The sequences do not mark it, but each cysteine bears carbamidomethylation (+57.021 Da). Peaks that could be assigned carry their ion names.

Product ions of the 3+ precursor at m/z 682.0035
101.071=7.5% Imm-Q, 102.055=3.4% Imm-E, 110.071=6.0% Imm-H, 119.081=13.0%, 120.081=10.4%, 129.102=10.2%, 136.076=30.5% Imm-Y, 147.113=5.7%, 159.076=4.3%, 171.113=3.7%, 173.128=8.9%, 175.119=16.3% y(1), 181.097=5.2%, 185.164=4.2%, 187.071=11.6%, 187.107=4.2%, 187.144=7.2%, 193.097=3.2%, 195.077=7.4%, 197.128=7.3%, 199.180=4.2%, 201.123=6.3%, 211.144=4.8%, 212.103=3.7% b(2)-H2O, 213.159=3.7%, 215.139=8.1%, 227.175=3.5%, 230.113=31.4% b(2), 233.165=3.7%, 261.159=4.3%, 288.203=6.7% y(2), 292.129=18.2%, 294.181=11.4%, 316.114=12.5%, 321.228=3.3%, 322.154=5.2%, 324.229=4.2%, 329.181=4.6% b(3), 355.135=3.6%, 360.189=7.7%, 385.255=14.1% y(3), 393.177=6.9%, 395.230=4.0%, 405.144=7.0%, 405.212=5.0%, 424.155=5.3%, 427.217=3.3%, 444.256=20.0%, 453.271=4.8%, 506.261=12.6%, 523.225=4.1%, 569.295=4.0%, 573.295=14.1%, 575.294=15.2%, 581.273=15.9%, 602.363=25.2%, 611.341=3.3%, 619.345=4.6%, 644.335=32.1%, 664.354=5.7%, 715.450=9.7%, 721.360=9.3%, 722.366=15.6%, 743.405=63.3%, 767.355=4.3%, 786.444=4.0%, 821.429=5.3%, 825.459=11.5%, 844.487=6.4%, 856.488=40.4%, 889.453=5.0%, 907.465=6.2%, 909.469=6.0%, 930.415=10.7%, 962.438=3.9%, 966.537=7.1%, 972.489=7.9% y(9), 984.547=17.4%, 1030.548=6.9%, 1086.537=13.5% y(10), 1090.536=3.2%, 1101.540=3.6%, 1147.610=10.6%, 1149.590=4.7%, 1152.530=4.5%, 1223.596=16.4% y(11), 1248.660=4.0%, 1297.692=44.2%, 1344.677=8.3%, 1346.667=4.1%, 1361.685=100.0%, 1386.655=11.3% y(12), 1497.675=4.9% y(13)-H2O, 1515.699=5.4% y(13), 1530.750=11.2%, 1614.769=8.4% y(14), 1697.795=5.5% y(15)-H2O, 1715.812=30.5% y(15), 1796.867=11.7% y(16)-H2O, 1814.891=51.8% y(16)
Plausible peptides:
  TQVTVEYHNDNGAMVPLR (confident, 99%)
Mods: none
Precursor mass error: +2.1 ppm
Backbone bonds with an ion: 11 of 17
Order not shown by the fragments: T1-Q2, D10-V15

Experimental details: Sample species: Nicotiana benthamiana. Enzymatic digestion was performed using trypsin. The software merged each recognised isotope cluster into one peak at charge 1.